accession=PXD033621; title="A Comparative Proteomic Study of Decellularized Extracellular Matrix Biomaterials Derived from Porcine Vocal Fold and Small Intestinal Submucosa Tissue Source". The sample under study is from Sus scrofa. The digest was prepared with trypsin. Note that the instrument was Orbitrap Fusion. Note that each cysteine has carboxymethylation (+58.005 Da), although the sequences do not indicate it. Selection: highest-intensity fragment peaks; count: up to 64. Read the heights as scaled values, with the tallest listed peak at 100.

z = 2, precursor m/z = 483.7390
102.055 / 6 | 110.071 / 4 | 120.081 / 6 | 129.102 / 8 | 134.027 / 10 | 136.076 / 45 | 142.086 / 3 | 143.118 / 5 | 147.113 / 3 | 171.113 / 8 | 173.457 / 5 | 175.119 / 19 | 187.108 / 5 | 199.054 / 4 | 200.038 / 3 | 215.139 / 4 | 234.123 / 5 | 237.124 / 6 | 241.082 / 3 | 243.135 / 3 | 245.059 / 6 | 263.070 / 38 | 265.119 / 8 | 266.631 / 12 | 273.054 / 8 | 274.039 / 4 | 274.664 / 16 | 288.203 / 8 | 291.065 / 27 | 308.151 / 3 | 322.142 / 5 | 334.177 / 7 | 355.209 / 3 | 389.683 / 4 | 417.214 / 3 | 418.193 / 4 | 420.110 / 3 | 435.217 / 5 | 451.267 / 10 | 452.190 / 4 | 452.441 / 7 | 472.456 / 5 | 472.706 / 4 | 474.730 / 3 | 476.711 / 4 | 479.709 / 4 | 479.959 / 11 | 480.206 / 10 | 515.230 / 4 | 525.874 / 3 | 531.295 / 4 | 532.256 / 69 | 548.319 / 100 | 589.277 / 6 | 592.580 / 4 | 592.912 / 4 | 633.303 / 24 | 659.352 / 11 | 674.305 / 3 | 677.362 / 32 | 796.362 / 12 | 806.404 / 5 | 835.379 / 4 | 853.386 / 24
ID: LGYTPVCR
Estimated probability: 99%
Chemical formula: C42H67N11O13S; Observed mass: 965.463 Da; Stretches of unproven order: P5-C7
Fragment matches: 136.076: imm Y; 143.118: a2+; 171.113: b2+; 175.119: y1+; 266.631: y4++; 308.151: y5-H2O++; 322.142: internal-GYT; 334.177: b3+; 389.683: y6-H2O++; 417.214: b4-H2O+; 418.193: y7-H2O++; 474.730: prec-H2O++; 515.230: y4-NH3+; 532.256: y4+; 633.303: y5+; 796.362: y6+; 835.379: y7-H2O+; 853.386: y7+
Likely interfering peptide: CEEPYLR/2 at m/z 484.21, with 288.203: y2+; 291.065: b2+; 420.110: b3+; 451.267: y3+; 548.319: y4+; 677.362: y5+; 806.404: y6+